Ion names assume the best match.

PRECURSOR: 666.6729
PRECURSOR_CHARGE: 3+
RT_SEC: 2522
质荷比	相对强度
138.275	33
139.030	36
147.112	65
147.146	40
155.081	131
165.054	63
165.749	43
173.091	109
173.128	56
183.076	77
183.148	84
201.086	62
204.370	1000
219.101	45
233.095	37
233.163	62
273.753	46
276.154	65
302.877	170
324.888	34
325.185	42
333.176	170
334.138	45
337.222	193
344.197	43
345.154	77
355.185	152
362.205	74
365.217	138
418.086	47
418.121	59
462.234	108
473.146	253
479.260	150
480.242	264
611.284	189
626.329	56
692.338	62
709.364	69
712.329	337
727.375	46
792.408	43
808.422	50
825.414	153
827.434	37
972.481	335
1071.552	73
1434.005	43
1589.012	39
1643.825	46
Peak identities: y1+ (147.11) | y2+ (276.15) | y3+ (333.18) | y4+ (480.24) | y5+ (611.28) | y6+ (712.33) | y7+ (825.41) | y8+ (972.48) | y9+ (1071.55) | b2+ (201.09) | y4-H2O+ (462.23) | b2-H2O+ (183.08) | a2+ (173.09) | PIN internal (325.19) | FGE internal (334.14) | FLT-H2O internal (344.20) | FLT internal (362.21) | PGPI internal (365.22) | PGPIN internal (479.26) | PGPINF internal (626.33)
Best candidate: EAPGPINFTVFLTMFGEK [firm, 99%]
PTMs: none; Elemental formula: C94H140N20O26S; Calculated monoisotopic mass: 1996.9968 Da; Explained intensity: 45%; Precursor neutral mass: 1996.997 Da

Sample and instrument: The origin of the sample is Mus musculus. Experimental condition: genotype: wild type; treatment: anti-DBT antibody pull-down. The peptides come from proteins digested with trypsin. The spectra come from Q Exactive, and fragmentation was by HCD.